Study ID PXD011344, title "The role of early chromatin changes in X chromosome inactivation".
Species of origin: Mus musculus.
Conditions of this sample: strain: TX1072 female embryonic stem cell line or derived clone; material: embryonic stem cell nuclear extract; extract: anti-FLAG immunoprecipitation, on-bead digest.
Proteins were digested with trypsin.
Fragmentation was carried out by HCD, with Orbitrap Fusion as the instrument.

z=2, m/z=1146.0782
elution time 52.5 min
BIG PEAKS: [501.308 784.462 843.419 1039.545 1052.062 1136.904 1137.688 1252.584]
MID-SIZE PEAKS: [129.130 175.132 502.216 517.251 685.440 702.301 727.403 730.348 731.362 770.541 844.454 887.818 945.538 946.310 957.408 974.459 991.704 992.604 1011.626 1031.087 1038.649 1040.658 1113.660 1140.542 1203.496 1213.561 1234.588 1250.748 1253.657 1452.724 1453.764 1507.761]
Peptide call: RESEVELPVPGAGADGPEPGLSK
Reliability: 90%
Could also be: n/a
PTMs: none | Formula: C98H159N27O36 | Error: -1.0 ppm | Intensity explained: 34% | Cleavages seen: 7 of 22 | Protein: RNA binding protein fox-1 homolog 2 (Rbfox2, Q8BP71) | Position in protein: 25-47 | Species: Mus musculus | Measured neutral mass: 2290.142 Da | Residues whose order the peaks leave open: R1-E4, V5-E6, P8-V9, P10-D15, P17-E18, P19-K23
Fragment matches:
501.308 → y5
727.403 → y7
1252.584 → y14
502.216 → b4
730.348 → b6
843.419 → b7
1039.545 → b9
1507.761 → b15
1234.588 → y14-18
731.362 → b6 isotope